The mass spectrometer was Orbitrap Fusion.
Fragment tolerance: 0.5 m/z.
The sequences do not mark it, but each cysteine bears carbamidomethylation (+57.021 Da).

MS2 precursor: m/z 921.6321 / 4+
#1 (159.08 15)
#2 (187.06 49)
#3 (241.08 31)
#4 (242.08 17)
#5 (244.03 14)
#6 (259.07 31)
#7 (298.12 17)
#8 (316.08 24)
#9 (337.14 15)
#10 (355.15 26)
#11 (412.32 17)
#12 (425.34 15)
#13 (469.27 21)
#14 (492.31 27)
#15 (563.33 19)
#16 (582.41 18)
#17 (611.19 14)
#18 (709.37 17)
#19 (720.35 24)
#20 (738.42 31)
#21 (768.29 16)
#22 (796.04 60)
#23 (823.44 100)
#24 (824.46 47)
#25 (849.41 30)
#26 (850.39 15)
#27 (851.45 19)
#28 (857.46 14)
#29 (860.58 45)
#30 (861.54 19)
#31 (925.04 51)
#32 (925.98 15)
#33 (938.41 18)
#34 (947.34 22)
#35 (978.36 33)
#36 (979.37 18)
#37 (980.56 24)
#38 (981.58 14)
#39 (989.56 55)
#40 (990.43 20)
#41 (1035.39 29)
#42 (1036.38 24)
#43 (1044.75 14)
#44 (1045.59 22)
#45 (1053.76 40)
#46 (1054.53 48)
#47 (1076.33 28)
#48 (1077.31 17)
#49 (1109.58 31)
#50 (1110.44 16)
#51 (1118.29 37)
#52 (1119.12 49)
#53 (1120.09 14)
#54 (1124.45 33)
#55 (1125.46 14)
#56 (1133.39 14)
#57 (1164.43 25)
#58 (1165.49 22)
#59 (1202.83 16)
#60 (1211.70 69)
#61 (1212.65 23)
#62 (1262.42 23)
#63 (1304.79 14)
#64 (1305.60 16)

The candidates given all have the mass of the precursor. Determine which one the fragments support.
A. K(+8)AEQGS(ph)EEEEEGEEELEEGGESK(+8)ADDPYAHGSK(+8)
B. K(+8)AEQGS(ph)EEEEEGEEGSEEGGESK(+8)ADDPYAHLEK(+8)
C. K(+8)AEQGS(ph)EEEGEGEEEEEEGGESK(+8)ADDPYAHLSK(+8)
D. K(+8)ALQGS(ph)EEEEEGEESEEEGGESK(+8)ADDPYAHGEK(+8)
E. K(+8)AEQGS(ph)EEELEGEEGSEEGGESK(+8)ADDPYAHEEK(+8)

K(+8)AEQGS(ph)EEEGEGEEEEEEGGESK(+8)ADDPYAHLSK(+8), option C. Matched b and y ions by option: 7 for A, 8 for B, 27 for C, 7 for D and 10 for E.

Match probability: 99%
Peak assignments:
337.14 b3
355.15 y3
412.32 y7^2+
425.34 b8-H3PO4^2+
492.31 y4
563.33 y5
611.19 b12-H3PO4^2+ or y17-H2O^3+
709.37 y6-NH3
720.35 b7-H3PO4
796.04 y15^2+
823.44 y7
824.46 y7 13C
849.41 b8-H3PO4
850.39 b8-H3PO4 13C
851.45 y16-H2O^2+ or y23^3+
860.58 y16^2+
925.04 y17^2+
938.41 y8
947.34 b8
978.36 b9-H3PO4
979.37 b9-H3PO4 13C
989.56 y18^2+
1035.39 b10-H3PO4 or y9-H2O
1053.76 y19^2+ or y9
1076.33 b9
1077.31 b9 13C
1118.29 y20^2+
1124.45 y10
1125.46 y10 13C
1133.39 b10
1164.43 b11-H3PO4
1165.49 b11-H3PO4 13C
1211.70 y22^2+
1262.42 b11
1304.79 y24^2+